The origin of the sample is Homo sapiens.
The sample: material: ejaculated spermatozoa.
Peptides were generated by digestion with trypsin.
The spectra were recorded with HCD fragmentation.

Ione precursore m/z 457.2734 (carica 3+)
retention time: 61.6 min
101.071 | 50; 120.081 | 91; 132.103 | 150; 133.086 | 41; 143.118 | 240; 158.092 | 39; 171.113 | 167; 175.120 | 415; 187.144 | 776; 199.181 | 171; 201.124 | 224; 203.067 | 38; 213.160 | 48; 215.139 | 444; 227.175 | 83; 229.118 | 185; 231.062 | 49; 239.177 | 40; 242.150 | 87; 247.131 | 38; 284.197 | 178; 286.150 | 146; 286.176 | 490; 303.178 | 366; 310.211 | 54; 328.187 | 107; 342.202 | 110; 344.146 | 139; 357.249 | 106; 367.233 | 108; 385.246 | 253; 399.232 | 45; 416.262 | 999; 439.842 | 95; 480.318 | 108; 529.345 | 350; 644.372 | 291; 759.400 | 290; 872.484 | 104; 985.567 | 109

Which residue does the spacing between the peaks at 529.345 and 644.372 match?
Difference 115.027, in line with aspartate (D) (residue mass 115.027).

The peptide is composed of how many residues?
Peptide length = 12 residues.

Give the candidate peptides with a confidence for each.
TIAVLLDDILQR
Probability correct: 99%

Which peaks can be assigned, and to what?
101.07 = Imm-Q, 143.12 = internal AV-CO, 158.09 = y1-NH3, 171.11 = internal AV, 175.12 = y1, 187.14 = a2, 199.18 = internal LL-CO, 201.12 = internal LD-CO, 203.07 = internal DD-CO, 213.16 = internal VL, 215.14 = b2, 227.18 = internal LL, 229.12 = internal LD, 231.06 = internal DD, 242.15 = internal LQ, 284.20 = internal IAV, 286.15 = y2-NH3, 286.18 = b3, 303.18 = y2, 342.20 = internal LLD, 344.15 = internal LDD, 357.25 = a4, 367.23 = b4-H2O, 385.25 = b4, 399.23 = y3-NH3, 416.26 = y3, 480.32 = b5-H2O, 529.35 = y4, 644.37 = y5, 759.40 = y6, 872.48 = y7, 985.57 = y8